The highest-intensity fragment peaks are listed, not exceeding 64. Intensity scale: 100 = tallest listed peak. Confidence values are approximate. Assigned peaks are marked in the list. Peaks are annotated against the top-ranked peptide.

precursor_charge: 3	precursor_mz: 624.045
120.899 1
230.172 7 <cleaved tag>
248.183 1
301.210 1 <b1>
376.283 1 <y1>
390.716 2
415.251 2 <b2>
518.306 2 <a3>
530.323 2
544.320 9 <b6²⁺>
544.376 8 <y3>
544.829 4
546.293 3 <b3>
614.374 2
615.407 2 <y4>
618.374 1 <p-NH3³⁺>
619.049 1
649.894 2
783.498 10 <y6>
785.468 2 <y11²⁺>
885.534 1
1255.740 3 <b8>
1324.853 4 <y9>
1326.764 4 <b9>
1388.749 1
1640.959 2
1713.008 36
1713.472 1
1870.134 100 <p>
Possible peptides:
1. [+229.1629]-ANMPSK[+229.1629]PAAPAK[+229.1629] - 0.99
Mods: a TMT 6/10/11-plex tag on the N-terminus, a TMT 6/10/11-plex tag on K6 and a TMT 6/10/11-plex tag on K12 | Chemical formula: C75[13C]12H147N18[15N]3O21S | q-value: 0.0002 | From protein: Cytoskeleton-associated protein 5 (Ckap5, A2AGT5)

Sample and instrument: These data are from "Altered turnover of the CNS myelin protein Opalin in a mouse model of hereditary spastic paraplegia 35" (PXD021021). The sample was obtained from Mus musculus. Recorded for this sample: material: brain myelin; mixed conditions: wild type and FA2H knockout at 6, 13 and 17 months. Peptides were produced with trypsin as the protease. Tandem mass spectra were obtained on LTQ Orbitrap Velos. Fragments with a clear isotope pattern were recalculated as singly charged ions.